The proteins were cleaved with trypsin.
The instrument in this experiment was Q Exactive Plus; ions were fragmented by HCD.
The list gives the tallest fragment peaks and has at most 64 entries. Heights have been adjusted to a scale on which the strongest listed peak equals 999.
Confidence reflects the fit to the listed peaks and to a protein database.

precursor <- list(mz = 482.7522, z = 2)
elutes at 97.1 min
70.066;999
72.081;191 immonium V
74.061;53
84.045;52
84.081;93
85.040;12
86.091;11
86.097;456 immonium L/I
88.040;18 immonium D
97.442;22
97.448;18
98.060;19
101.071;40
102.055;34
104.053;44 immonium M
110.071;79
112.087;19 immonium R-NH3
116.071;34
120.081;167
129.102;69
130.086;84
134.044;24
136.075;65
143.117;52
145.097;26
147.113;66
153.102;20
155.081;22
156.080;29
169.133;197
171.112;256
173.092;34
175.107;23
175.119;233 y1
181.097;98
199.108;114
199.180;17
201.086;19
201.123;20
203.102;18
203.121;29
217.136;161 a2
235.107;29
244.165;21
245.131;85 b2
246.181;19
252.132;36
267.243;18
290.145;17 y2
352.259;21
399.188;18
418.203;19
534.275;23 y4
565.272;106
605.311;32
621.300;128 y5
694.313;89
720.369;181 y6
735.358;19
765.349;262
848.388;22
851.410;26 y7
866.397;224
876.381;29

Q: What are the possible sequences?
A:
* LMVSMLDR | near certain